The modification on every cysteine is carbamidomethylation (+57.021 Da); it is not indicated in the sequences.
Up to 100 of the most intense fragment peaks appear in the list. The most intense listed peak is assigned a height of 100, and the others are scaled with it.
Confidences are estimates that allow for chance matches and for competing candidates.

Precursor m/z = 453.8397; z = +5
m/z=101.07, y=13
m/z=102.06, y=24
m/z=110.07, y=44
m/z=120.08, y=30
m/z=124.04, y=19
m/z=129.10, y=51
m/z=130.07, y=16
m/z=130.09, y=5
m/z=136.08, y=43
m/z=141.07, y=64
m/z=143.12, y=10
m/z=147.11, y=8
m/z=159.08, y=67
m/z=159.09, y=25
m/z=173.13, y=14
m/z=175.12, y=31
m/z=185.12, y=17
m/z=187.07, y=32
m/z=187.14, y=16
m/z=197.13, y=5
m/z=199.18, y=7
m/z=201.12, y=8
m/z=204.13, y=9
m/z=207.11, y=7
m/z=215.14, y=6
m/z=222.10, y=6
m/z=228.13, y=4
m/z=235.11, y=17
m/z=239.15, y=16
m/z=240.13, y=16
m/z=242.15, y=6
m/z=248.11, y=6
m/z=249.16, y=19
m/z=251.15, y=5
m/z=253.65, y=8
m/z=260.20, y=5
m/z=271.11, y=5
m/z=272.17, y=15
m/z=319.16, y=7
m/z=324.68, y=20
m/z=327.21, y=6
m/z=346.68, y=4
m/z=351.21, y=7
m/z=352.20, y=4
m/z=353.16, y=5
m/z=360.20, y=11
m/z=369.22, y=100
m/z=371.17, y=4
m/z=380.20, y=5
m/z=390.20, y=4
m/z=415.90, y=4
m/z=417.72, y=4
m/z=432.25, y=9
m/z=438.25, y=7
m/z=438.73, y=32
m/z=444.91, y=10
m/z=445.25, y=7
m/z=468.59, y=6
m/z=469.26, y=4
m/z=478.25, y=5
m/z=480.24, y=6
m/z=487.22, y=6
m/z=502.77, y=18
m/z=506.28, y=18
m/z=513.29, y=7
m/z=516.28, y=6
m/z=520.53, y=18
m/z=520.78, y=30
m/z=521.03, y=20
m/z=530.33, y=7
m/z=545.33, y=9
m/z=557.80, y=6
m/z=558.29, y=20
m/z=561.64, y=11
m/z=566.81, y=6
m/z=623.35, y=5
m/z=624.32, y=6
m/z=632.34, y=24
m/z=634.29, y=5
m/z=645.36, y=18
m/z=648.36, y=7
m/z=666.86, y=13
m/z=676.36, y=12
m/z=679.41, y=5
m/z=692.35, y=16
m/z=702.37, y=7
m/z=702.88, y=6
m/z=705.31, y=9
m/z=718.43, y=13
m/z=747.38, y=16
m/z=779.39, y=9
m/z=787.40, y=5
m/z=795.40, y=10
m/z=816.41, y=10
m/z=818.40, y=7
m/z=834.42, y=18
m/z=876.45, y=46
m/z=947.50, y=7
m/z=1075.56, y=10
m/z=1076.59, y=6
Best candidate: GEGLRWYASLQKPSWHPPR
Chance of being right: 0.99
PTMs: none | Formula: C105H153N31O26 | Theoretical neutral mass: 2264.1603 Da | Bond coverage: 13 of 18 | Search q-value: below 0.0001 | Protein match: Translocator protein (Tspo, P50637) | Residues: 28-46 | Organism: Mus musculus | Order not fixed by the main ion series: G1-E2, G3-Y7
Assignments: imm(Q) 101.07 | imm(E) 102.06 | imm(H) 110.07 | imm(Y) 136.08 | a2 159.08 | imm(W) 159.09 | int SL-CO 173.13 | y1 175.12 | y3^2+ 185.12 | b2 187.07 | int SL 201.12 | int YA-CO 207.11 | int YA 235.11 | int LQ 242.15 | y4^2+ 253.65 | y2 272.17 | int GLR 327.21 | y5^2+ 346.68 | y3-H2O 351.21 | y3-NH3 352.20 | int PSW-H2O 353.16 | y3 369.22 | int PSW 371.17 | y6^2+ 390.20 | y10^3+ 415.90 | y7^2+ 438.73 | y11^3+ 444.91 | y12^3+ 468.59 | y8^2+ 502.77 | y4 506.28 | int GLRW 513.29 | y9-H2O^2+ 557.80 | y9^2+ 566.81 | y10^2+ 623.35 | y11^2+ 666.86 | y6 779.39 | y7 876.45

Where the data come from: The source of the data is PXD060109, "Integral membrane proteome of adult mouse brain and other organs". The sample was prepared from Mus musculus. Recorded for this sample: genotype: wild type; material: lung; extract: integral membrane fraction (carbonate-extracted); time: adult. The protease used was trypsin.